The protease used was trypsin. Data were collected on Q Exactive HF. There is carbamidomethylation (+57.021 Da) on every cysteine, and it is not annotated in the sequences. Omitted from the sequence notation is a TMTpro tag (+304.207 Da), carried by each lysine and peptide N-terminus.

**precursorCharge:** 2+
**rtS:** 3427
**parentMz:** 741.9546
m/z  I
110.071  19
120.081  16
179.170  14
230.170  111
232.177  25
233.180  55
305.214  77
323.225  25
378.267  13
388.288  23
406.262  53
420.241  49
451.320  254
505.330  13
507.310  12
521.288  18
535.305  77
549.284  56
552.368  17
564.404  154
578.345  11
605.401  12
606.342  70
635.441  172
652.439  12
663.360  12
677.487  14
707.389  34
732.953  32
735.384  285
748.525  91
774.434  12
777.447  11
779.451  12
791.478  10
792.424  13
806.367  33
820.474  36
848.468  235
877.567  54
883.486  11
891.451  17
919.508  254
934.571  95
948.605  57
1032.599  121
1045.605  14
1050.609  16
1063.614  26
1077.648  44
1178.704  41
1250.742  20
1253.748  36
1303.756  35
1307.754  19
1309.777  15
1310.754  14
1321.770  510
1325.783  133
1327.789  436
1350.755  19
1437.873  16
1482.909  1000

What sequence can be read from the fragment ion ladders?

At charge 2+, a precursor m/z of 741.9546 gives a neutral mass of 1481.895 Da.

y series (read from the C-terminus; start 19.018, water plus a proton):
y1 451.320: +432.302 = K(+304.21)
y2 564.404: +113.084 = L/I
y3 635.441: +71.037 = A
y4 748.525: +113.084 = L/I
y5 877.567: +129.042 = E
y6 948.605: +71.038 = A
y7 1077.648: +129.043 = E
Beyond the last y ion, up to the whole peptide (MH+): 405.25 = T with the terminal +304.21

Here is the b series, read from the N-terminus and starting from a proton (1.007):
b1 406.262: +405.255 = T with the terminal +304.21
b2 535.305: +129.043 = E
b3 606.342: +71.037 = A
b4 735.384: +129.042 = E
b5 848.468: +113.084 = L/I
b6 919.508: +71.040 = A
Mass difference, last b ion to MH+ minus H2O: 545.38 = tentatively K(+304.21) + L/I, order unknown

Match: TEAEIALK, calculated mass 1481.895 Da. Note that the steps do not separate L from I.

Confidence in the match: very strong, 99%
Ion assignments: 305.21: whole tag, 378.27: a1+, 406.26: b1+, 451.32: y1+, 507.31: a2+, 535.31: b2+, 564.40: y2+, 578.35: a3+, 606.34: b3+, 635.44: y3+, 707.39: a4+, 732.95: p-H2O++, 735.38: b4+, 748.53: y4+, 820.47: a5+, 848.47: b5+, 877.57: y5+, 919.51: b6+, 948.61: y6+, 1077.65: y7+, 1482.91: p+